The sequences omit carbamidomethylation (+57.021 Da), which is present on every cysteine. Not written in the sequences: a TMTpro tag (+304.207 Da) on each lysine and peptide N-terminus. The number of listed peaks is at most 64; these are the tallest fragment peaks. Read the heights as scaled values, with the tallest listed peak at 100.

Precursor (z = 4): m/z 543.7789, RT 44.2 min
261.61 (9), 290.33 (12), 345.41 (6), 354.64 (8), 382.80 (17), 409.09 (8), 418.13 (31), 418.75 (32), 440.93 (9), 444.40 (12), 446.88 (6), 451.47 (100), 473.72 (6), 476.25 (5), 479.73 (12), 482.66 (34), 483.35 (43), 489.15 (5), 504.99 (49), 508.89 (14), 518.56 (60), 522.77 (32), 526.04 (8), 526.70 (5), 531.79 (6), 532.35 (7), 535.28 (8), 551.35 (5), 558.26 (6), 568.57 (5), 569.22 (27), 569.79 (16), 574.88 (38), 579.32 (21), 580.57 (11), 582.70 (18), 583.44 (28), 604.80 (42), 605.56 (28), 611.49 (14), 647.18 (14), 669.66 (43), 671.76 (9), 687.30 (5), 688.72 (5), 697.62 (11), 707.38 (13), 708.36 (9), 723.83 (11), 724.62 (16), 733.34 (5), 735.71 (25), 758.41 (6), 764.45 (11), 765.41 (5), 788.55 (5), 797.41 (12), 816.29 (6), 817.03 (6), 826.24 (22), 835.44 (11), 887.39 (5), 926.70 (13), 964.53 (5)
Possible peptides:
1. ESGEGAEAEGATAEGAK 0.99
Molecular formula: C77[13C]14H148N20[15N]4O36 | Calculated monoisotopic mass: 2171.0839 Da | Precursor error: +1.2 ppm | Bond coverage: 11 of 16 | Taxon: Mus musculus | Order taken from the database: E1-E4, A13-E14, G15-A16
Matched peaks:
451.47: y1 +K
579.32: y3 +GA
440.93: y6^2+ +TAE
504.99: y8^2+ +GA
569.79: y9^2+ +E
604.80: y10^2+ +A
669.66: y11^2+ +E
707.38: b4
764.45: b5 +G
835.44: b6 +A
964.53: b7 +E
518.56: b8^2+ +A
582.70: b9^2+ +E
611.49: b10^2+ +G
647.18: b11^2+ +A
697.62: b12^2+ +T
797.41: b14^2+ +AE
788.55: b14-H2O^2+
817.03: b15-H2O^2+
826.24: b15^2+ or y15^2+
765.41: b5 isotope

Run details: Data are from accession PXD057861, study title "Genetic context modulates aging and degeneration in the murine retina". Sample organism: Mus musculus. Sample conditions: material: retina; mixed conditions: nine mouse strains at 4, 12 and 18 months, both sexes, plus pooled carrier channel. Digestion: trypsin. The spectra come from Orbitrap Eclipse, and fragmentation was by CID. Fragments were measured at unit resolution, so match them within 0.5 m/z.